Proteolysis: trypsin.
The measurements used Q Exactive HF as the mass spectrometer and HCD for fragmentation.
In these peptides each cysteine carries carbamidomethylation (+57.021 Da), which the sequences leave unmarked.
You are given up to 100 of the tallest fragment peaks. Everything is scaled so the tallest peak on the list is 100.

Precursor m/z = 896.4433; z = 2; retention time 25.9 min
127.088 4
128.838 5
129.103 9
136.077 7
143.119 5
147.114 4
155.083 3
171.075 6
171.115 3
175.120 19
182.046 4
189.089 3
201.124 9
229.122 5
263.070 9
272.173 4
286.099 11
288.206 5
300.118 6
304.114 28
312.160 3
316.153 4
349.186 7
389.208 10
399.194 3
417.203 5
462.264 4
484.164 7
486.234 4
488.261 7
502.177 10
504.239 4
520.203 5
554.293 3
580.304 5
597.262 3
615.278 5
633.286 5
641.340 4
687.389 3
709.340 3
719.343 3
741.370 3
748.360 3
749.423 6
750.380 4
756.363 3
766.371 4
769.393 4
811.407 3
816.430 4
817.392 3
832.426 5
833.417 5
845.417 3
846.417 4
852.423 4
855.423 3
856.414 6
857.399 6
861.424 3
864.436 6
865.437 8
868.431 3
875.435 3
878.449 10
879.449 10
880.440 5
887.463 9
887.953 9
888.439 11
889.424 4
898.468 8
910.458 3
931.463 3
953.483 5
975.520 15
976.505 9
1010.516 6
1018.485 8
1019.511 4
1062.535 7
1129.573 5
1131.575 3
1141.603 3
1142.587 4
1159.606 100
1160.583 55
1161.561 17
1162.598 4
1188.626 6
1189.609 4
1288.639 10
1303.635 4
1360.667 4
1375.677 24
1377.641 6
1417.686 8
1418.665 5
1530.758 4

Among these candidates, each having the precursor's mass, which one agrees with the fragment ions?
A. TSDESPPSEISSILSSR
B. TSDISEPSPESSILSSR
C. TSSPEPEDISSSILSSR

Choice B, TSDISEPSPESSILSSR. How many b and y ions does each candidate match? 6 for A, 16 for B and 5 for C.

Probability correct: 99%
Ions assigned:
b2-H2O: 171.075
y1: 175.120
b2: 189.089
b3-H2O: 286.099
b3: 304.114
int. SDI: 316.153
y3: 349.186
a4: 389.208
b4-H2O: 399.194
b4: 417.203
y4: 462.264
y9++: 488.261
b5: 504.239
y11++: 580.304
b6: 633.286
y7: 749.423
y8-NH3: 861.424
y8: 878.449
y8 M+1: 879.449
y9: 975.520
y10: 1062.535
y11-H2O: 1141.603
y11-NH3: 1142.587
y11: 1159.606
y12: 1288.639
y13: 1375.677